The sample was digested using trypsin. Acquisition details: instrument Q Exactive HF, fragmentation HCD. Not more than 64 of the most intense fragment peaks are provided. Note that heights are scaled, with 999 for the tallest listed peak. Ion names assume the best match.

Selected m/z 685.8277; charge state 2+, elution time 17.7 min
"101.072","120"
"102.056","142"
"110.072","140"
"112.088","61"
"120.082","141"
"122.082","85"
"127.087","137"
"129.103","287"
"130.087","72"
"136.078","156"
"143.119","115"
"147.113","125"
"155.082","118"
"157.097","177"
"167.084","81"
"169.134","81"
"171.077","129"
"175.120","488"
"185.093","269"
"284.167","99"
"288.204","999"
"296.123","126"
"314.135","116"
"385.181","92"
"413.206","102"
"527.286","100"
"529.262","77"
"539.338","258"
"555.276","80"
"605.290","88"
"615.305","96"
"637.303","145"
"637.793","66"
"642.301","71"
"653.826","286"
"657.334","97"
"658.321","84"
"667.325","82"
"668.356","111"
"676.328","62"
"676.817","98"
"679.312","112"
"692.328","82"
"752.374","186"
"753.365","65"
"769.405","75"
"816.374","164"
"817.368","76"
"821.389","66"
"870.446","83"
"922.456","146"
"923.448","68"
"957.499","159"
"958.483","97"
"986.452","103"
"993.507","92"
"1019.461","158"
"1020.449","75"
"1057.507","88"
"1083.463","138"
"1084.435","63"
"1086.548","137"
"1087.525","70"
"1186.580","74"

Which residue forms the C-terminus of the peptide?
Arginine (R).

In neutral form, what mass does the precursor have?
The expression (m/z − 1.00728) × 2 evaluates to 1369.641 Da.

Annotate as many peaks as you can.
102.06: E immonium | 110.07: H immonium | 112.09: R-NH3 immonium | 157.10: a2 | 167.08: b2-H2O | 175.12: y1 | 185.09: b2 | 288.20: y2 | 296.12: b3-H2O | 314.14: b3 | 385.18: b4 | 527.29: a6 | 529.26: y9(2+) | 555.28: b6 | 637.30: y11(2+) | 653.83: precursor-CH4SO(2+) | 676.82: precursor-H2O(2+) | 679.31: y5 | 692.33: b7 | 752.37: y6-CH4SO | 816.37: y6 | 821.39: b8 | 1057.51: y9 | 1083.46: b10 | 1186.58: y10

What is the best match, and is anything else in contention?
{"PSEAGLHEM[+15.9949]DIR": 0.99}